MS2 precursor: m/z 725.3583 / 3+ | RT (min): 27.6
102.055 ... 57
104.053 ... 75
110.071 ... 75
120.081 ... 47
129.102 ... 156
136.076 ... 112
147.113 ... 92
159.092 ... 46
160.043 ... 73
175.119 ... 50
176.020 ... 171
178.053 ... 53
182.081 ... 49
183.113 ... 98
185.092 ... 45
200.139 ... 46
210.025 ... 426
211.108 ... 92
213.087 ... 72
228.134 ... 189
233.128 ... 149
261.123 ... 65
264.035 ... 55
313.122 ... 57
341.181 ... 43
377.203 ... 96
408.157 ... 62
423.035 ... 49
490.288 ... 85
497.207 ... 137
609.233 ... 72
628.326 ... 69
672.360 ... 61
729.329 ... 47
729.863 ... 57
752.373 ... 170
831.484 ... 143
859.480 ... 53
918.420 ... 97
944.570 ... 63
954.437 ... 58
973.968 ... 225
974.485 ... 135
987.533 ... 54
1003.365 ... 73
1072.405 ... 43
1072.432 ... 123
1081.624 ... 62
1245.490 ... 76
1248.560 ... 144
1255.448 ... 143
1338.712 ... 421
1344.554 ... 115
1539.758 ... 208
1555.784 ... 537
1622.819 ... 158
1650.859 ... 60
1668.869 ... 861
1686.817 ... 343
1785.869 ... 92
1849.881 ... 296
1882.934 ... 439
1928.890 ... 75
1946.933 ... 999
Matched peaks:
y1 +K: 147.113
y3 +TE: 377.203
y4 +L: 490.288
y7 +EVI: 831.484
y8 +I: 944.570
y9 +H: 1081.624
y11 +PC(cam): 1338.712
y14 +M(ox)SN: 1686.817
y15 +Y: 1849.881
y16 +P: 1946.933
y16^2: 973.968
b2 +IN: 228.134
y1-H2O: 129.102
y14-CH4SO: 1622.819
y16-CH4SO: 1882.934
b2-NH3: 211.108
a2: 200.139
internal-PYM(ox): 408.157
internal-PYM(ox)SN: 609.233
immonium E: 102.055
immonium M: 104.053
immonium H: 110.071
immonium Y: 136.076
Best match: INPYM(ox)SNPC(cam)HIEVILTEK - 0.99
Modified residues: oxidation on M5 and carbamidomethylation on C9 | Chemical formula: C95H152N24O30S2 | Error: -0.8 ppm | Intensity explained: 46% | Bonds covered: 10 of 17 | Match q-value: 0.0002 | Source protein: Ribosomal protein L22, putative (ACA1_267880, L8H2L6) | Organism: Acanthamoeba castellanii | Precursor neutral mass: 2173.053 Da | Order not fixed by the main ion series: I1-N2, M5-N7, P8-C9, E12-I14, T16-E17

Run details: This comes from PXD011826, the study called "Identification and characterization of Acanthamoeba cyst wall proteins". Organism of origin: Acanthamoeba castellanii str. Neff. Proteomic identification of cyst wall proteins of Acanthamoeba castellanii from purified mature cyst walls. Biological replicates were digested in solution or in gel with trypsin or chymotrypsin and analysed by LC-MS/MS to identify lectin families. Cysts bead-beaten, cyst walls purified on Percoll gradient and membrane filtration, reduced, alkylated, trypsin or chymotrypsin digestion; C18 nanoUPLC, 2-40% ACN gradient 40 or 90 min, Q Exactive or Q Exactive HF, data-dependent. Recorded for this sample: strain: Neff; material: purified mature cyst walls. Enzyme: trypsin.